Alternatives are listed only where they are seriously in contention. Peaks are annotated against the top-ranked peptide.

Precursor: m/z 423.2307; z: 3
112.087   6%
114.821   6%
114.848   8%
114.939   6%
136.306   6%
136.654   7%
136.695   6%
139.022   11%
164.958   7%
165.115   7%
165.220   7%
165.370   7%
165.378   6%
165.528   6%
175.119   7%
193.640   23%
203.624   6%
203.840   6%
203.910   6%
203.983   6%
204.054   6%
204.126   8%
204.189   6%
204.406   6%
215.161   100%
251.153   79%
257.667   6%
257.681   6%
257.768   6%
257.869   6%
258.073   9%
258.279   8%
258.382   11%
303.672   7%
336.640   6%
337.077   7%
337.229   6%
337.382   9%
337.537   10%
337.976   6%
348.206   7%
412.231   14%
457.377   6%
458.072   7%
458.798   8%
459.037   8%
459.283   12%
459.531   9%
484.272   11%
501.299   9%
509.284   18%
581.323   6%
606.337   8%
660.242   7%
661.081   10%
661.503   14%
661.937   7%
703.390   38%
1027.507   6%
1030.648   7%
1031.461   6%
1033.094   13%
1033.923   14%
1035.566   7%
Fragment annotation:
  112.087 R-NH3 immonium
  175.119 y1
  193.640 b1²⁺
  251.153 b2²⁺
  348.206 b4²⁺
  412.231 y4-CH4SO
  484.272 b2-NH3
  501.299 b2
  509.284 y5-CH4SO
  581.323 b3-NH3
  606.337 y6-CH4SO
  703.390 y7-CH4SO
Sequences that fit: {"[+229.1629]-RDPPPPGM[+15.9949]R": "95%"}
Modified residues: a TMT 6/10/11-plex tag on the N-terminus and oxidation on M8; Elemental formula: C51[13C]4H91N16[15N]O15S; Monoisotopic mass: 1266.6706 Da; Error: -0.2 ppm; Matched intensity: 32%; Taxon: Mus musculus; Precursor neutral mass: 1266.670 Da; Residues the ladder does not order: P5-M8

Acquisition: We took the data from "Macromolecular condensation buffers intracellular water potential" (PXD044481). Sample origin: Mus musculus. Experimental condition: material: primary lung fibroblasts; tmt channels: control, hypoosmotic, hyperosmotic, low temperature, high temperature (duplicates) mixed in one run. Protease used: trypsin. These are HCD spectra acquired on Q Exactive.